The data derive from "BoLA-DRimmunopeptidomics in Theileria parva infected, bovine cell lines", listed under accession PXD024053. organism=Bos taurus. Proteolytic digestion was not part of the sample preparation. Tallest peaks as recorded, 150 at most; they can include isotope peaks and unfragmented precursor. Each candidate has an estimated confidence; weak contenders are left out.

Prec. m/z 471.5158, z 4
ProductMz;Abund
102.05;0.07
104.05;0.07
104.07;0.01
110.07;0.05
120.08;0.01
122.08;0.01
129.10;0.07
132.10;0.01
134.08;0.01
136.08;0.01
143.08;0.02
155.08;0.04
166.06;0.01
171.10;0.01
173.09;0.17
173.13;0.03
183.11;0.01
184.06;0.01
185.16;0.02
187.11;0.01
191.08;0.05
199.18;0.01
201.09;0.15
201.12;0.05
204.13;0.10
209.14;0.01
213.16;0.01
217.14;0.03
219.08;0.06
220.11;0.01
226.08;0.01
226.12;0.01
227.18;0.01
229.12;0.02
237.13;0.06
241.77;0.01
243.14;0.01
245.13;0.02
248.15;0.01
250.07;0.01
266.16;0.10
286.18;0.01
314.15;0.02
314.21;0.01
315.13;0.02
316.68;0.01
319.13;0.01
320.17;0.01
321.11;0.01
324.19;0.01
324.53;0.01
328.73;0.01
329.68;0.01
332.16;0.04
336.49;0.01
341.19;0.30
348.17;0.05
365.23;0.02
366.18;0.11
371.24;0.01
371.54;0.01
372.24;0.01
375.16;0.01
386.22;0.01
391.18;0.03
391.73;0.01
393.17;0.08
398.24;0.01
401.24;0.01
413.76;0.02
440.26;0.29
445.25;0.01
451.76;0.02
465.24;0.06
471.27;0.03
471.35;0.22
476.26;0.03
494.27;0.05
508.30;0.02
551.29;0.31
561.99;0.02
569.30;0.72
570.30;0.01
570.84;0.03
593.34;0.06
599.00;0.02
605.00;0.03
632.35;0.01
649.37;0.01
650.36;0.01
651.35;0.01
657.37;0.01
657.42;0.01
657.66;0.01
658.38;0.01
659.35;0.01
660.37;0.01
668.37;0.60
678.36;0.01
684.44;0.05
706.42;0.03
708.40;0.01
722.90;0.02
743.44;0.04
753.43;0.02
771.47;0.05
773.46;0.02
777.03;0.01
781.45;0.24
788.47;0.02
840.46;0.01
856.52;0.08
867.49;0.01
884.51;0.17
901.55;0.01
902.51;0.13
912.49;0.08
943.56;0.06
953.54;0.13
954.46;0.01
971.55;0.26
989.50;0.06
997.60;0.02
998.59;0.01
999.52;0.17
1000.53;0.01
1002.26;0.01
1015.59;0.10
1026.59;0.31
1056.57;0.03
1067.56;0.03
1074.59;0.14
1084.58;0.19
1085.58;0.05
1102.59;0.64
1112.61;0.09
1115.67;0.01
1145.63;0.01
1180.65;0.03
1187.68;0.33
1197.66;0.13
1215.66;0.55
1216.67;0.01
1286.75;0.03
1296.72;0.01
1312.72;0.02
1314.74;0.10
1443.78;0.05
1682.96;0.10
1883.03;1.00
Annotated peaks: 204.13 (y2), 341.19 (y3), 171.10 (y3^2), 440.26 (y4), 569.30 (y5), 668.37 (y6), 781.45 (y7), 912.49 (y8), 999.52 (y9), 1112.61 (y10), 371.54 (y10^3), 1312.72 (y12), 1682.96 (y15), 201.09 (b2), 315.13 (b3), 329.68 (b6^2), 386.22 (b7^2), 884.51 (b8), 971.55 (b9), 1102.59 (b10), 1314.74 (b12), 1443.78 (b13), 840.46 (b15^2), 187.11 (y2-NH3), 551.29 (y5-H2O), 650.36 (y6-H2O), 753.43 (b7-H2O), 867.49 (b8-NH3), 953.54 (b9-H2O), 1084.58 (b10-H2O), 1197.66 (b11-H2O), 1296.72 (b12-H2O), 649.37 (b12-NH3^2), 173.09 (a2), 856.52 (a8), 1074.59 (a10), 1286.75 (a12), 1883.03 (prec), 173.13 (int(SL-CO)), 183.11 (int(SL-H2O)), 185.16 (int(LV-CO)), 191.08 (int(SM-CO)), 199.18 (int(LL-CO)), 201.12 (int(SL)), 209.14 (int(VH-CO)), 213.16 (int(LV)), 217.14 (int(ML-CO)), 219.08 (int(SM)), 227.18 (int(LL)), 229.12 (int(VE)), 237.13 (int(VH)), 243.14 (int(NK)), 245.13 (int(ML)), 266.16 (int(HK)), 314.15 (int(LSM-H2O)), 314.21 (int(SLL)), 332.16 (int(LSM)), 348.17 (int(EVH-H2O)), 365.23 (int(VHK)), 366.18 (int(EVH)), 371.24 (int(NKK)), 401.24 (int(SLLS)), 445.25 (int(LLSM)), 465.24 (int(VEVH)), 494.27 (int(EVHK)), 102.05 (imm E), 104.05 (imm M), 110.07 (imm H), 372.24 (int(NKK) 13C), 570.30 (y5 13C), 1000.53 (y9 13C), 1085.58 (b10-H2O 13C)
Candidates:
1. AENKKSLLSMLVEVHKG [near certain, 99%]
Chemical formula: C82H143N23O25S; Monoisotopic mass: 1882.0346 Da; Precursor error: -0.3 ppm; Cleavages seen: 13 of 16; Stretches of unproven order: A1-E2, K16-G17